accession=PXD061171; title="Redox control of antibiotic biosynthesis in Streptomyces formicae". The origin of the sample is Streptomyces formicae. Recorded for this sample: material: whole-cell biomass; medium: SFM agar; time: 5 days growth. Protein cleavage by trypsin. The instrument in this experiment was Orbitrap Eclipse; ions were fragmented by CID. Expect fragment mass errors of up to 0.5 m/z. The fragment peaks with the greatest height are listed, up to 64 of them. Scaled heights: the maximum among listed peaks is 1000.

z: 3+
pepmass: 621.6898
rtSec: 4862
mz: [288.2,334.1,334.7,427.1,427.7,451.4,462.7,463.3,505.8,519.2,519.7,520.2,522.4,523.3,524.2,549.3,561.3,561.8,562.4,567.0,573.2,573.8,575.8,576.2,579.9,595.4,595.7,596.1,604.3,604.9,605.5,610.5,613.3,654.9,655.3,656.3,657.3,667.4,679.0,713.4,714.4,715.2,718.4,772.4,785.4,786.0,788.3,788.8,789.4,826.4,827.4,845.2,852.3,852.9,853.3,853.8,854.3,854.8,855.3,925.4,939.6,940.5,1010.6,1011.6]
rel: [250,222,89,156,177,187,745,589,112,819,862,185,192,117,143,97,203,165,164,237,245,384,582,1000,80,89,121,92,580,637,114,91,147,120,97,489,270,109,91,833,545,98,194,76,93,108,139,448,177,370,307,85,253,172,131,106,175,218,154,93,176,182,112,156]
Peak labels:
mz,ion
288.2,y2 +LR
656.3,y6
713.4,y7 +G
826.4,y8 +L
939.6,y9 +L
1010.6,y10 +A
505.8,y10^2+
462.7,b6^2+
519.7,b7^2+ +L
576.2,b8^2+ +L
604.3,b9^2+ +G
788.8,b13^2+
845.2,b14^2+ +L
567.0,b8-H2O^2+
667.4,b4 or y12^2+
657.3,y6 13C
Best match: [+304.2071]-PGAHWALLGPGVDLR
Chance of being right: 0.99
Other contenders: -
PTMs: a TMTpro tag on the N-terminus
Chemical formula: C80[13C]7H136N22[15N]2O21
Matched intensity: 41%
Bond coverage: 7 of 14
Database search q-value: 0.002
Organism: Streptomyces formicae
Measured neutral mass: 1862.048 Da
Order not shown by the fragments: P1-W5, P10-D13